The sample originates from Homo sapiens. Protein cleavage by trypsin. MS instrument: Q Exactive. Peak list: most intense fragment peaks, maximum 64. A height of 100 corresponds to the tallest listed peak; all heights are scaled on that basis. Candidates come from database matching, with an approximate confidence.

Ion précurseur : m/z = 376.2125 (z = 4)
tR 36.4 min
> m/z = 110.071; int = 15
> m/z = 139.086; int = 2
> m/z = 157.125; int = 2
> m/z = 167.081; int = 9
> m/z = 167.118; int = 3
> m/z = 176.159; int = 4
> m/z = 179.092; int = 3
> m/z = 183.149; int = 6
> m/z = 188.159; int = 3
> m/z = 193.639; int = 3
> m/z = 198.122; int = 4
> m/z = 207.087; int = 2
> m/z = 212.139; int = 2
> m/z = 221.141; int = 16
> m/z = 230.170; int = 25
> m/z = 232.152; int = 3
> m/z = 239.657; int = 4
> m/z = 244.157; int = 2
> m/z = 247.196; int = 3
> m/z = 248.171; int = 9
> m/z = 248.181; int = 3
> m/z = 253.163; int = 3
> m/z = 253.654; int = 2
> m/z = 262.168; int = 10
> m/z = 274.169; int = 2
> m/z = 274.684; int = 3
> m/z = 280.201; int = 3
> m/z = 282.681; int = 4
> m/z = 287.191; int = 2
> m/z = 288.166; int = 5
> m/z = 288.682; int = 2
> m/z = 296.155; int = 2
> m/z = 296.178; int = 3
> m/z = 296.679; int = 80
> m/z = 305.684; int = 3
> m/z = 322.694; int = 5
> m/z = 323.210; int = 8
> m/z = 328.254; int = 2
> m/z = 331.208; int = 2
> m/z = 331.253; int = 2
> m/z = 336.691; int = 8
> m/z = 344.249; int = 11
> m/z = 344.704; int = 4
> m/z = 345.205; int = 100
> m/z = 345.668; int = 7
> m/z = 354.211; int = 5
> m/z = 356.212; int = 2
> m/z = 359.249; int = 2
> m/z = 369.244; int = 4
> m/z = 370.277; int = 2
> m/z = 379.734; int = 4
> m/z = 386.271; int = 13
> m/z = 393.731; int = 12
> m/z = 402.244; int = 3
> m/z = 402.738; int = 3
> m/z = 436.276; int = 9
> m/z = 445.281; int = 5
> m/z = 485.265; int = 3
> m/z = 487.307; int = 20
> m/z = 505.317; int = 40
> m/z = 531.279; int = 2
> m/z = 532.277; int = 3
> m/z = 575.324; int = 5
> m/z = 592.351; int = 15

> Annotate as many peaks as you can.
505.317 y2 | 253.163 y2++ | 386.271 b1 | 193.639 b1++ | 262.168 b2++ | 345.668 b3++ | 359.249 y1-NH3 | 487.307 y2-H2O | 244.157 y2-H2O++ | 253.654 b2-NH3++ | 592.351 b3-H3PO4 | 296.679 b3-H3PO4++ | 345.205 b4-H3PO4++ | 393.731 b5-H3PO4++ | 110.071 Imm-H | 230.170 cleaved tag

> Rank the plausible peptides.
(+229.16)-RHS(+79.97)PPIEK(+229.16) (99%)

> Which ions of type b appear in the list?
b1, b2 and b3.

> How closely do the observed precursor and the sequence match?
Referenced to the computed m/z of 376.2128, the error is -0.7 ppm.